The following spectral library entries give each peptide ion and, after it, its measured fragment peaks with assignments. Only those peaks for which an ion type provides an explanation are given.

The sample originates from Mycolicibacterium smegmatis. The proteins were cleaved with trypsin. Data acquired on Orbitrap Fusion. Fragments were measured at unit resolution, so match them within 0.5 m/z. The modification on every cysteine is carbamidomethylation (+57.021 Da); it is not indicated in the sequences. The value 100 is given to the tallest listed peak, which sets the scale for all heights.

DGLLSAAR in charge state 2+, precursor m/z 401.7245
145.05 = 9 <a2>
173.11 = 22 <b2>
175.12 = 58 <y1>
229.15 = 22 <y2-NH3>
246.19 = 8 <y2>
258.12 = 11 <a3>
286.16 = 13 <b3>
300.20 = 9 <y3-NH3>
317.16 = 15 <y3>
386.23 = 7 <y4-H2O>
387.26 = 11 <y4-NH3>
399.29 = 6 <b4>
404.27 = 100 <y4>
405.24 = 16 <y4 isotope>
499.40 = 7 <y5-H2O>
517.37 = 98 <y5>
518.28 = 28 <y5 isotope>
557.30 = 5 <b6>
630.41 = 9 <y6>
Confidence in the match: 99%

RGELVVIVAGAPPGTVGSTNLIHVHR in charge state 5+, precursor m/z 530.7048
129.12 = 15 <a1>
157.08 = 11 <y1-H2O or y2 2+>
175.04 = 29 <y1>
274.77 = 10 <y4 2+>
278.14 = 11 <b5 2+>
312.11 = 25 <y2>
343.11 = 10 <b3>
384.36 = 19 <b7 2+>
411.22 = 30 <y3>
412.21 = 11 <y3 isotope>
434.06 = 17 <b8 2+>
444.79 = 16 <y7 2+>
456.21 = 22 <b4>
548.29 = 48 <y4>
549.29 = 23 <y4 isotope>
555.32 = 57 <b5>
556.23 = 26 <b5 isotope>
567.38 = 38 <y10 2+>
654.38 = 100 <b6>
655.39 = 35 <b6 isotope>
661.43 = 16 <y5>
739.51 = 18 <a7>
744.50 = 20 <y14 2+>
767.51 = 75 <b7>
768.47 = 26 <b7 isotope>
784.04 = 37 <y15-H2O 2+>
793.17 = 47 <y15 2+>
1065.58 = 12 <b11>
1133.57 = 11 <y10>
Confidence in the match: 99%

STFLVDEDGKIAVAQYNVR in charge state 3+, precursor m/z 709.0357
120.24 = 32 <Imm-F>
136.06 = 100 <Imm-Y>
171.10 = 54 <b2-H2O>
189.28 = 10 <b2>
318.06 = 45 <b3-H2O>
336.06 = 43 <b3>
551.30 = 28 <y4>
750.36 = 87 <y6>
832.57 = 11 <y7-NH3>
839.02 = 18 <y15 2+>
849.48 = 24 <y7>
920.47 = 82 <y8>
921.57 = 13 <y8 isotope>
1033.58 = 59 <y9>
1161.67 = 9 <y10>
Confidence in the match: 99%

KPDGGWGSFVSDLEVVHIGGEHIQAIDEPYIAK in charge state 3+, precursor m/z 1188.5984
129.15 = 100 <y1-H2O>
147.16 = 45 <y1>
218.19 = 51 <y2>
226.22 = 39 <b2>
228.15 = 36 <b5 2+>
323.19 = 39 <b3-H2O>
331.26 = 40 <y3>
341.25 = 60 <b3>
494.21 = 46 <y4>
591.35 = 94 <y5>
592.34 = 48 <y5 isotope>
641.31 = 37 <b6>
720.44 = 56 <y6>
946.39 = 36 <y17 2+>
1084.29 = 73 <b21 2+>
1233.54 = 32 <b12>
Confidence in the match: 99%

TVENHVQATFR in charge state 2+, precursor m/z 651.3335
173.17 = 100 <a2>
175.10 = 27 <y1>
201.12 = 43 <b2>
305.23 = 8 <y2-NH3>
322.25 = 7 <y2>
330.12 = 10 <b3>
423.21 = 12 <y3>
429.84 = 35 <y7 2+>
486.75 = 17 <y8 2+>
494.31 = 32 <y4>
542.47 = 35 <y9-H2O 2+>
551.39 = 28 <y9 2+>
563.18 = 9 <b5-H2O>
581.21 = 24 <b5>
600.96 = 12 <y10 2+>
605.38 = 10 <y5-NH3>
622.35 = 85 <y5>
623.39 = 15 <y5 isotope>
680.34 = 9 <b6>
721.40 = 84 <y6>
722.44 = 17 <y6 isotope>
858.46 = 35 <y7>
859.46 = 10 <y7 isotope>
879.39 = 4 <b8>
955.52 = 7 <y8-NH3>
972.54 = 30 <y8>
973.49 = 14 <y8 isotope>
1083.51 = 7 <y9-H2O>
1084.56 = 12 <y9-NH3>
1101.55 = 39 <y9>
1102.48 = 13 <y9 isotope>
Confidence in the match: 99%